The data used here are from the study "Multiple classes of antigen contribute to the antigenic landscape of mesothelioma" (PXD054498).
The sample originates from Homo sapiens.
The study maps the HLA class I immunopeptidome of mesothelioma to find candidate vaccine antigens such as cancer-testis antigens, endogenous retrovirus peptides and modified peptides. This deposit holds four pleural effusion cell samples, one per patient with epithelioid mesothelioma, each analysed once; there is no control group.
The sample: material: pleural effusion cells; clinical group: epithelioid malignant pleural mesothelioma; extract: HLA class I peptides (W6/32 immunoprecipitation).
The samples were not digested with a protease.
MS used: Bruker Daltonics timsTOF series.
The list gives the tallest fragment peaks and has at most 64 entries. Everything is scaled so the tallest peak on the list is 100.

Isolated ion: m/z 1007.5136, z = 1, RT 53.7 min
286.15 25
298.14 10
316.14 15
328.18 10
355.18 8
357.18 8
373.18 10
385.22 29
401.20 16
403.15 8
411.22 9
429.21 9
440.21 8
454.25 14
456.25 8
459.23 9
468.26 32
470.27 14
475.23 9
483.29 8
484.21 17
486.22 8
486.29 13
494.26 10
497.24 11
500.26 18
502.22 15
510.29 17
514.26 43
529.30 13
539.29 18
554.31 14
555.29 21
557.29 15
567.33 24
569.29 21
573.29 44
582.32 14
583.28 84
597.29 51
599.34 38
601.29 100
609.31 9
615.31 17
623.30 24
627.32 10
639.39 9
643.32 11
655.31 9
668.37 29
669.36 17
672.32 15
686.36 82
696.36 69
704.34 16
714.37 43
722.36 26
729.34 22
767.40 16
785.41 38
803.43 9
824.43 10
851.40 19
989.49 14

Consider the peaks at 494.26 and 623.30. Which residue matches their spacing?
Spacing 129.04 -> glutamate (E), residue mass 129.04.

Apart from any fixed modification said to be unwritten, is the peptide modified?
No modifications to list.

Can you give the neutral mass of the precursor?
1006.506 Da = 1 × (m/z − 1.00728).

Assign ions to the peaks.
- b5, 601.29
- b5-H2O, 583.28
- b6-H2O, 696.36
- a5, 573.29
- b6, 714.37
- b4, 514.26
- b7, 785.41
- b3, 385.22
- y7, 722.36
- b2, 286.15
- y6, 623.30
- b7-H2O, 767.40
- int(ESIA), 401.20
- int(VES), 316.14
- prec-H2O, 989.49
- int(VES-H2O), 298.14
- b8-H2O, 824.43
- int(VVE), 328.18
- y5, 494.26
- y8-H2O, 803.43

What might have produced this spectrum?
WVVESIAGF
Certainty: 99%

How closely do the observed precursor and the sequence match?
The calculated m/z is 1007.5197, so the error is -6.0 ppm.

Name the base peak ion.
That's b5 at m/z 601.29, in other words the first 5 residues (WVVES), charge 1+.

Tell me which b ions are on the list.
b2, b3, b4, b5, b6 and b7.

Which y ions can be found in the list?
y5, y6 and y7.